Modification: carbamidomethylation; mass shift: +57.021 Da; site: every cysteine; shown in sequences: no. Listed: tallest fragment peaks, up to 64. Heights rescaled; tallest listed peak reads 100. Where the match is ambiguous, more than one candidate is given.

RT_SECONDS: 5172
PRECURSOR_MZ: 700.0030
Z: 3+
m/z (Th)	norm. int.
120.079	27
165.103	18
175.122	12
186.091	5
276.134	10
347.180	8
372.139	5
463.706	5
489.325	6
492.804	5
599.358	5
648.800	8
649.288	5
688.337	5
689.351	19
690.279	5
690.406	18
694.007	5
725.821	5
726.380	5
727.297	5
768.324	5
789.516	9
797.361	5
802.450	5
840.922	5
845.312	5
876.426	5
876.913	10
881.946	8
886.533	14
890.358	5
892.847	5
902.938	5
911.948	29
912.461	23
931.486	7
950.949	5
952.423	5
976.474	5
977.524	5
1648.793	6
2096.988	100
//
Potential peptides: {"FQAAVLEELQELSNEALR with a calcium ion in place of two protons (+37.947 Da) (unlocalised)": "40%"}
Observed mass: 2096.987 Da
Ion assignments:
ion	m/z
y1	175.122
y6	689.351
y7	802.450
y8	931.486
y14++	840.922
y15++	876.426
y16++	911.948
b2	276.134
b7	797.361
y12-H2O++	725.821
y16-H2O++	902.938
parent-H2O+++	694.007
imm. F	120.079

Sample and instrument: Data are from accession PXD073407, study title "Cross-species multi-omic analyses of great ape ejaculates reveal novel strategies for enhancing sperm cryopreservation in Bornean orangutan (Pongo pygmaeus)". Organisms in this study: Pan troglodytes and Pongo pygmaeus. Recorded for this sample: material: sperm cells. Digestion enzyme: trypsin. The peptides were measured on Orbitrap Fusion.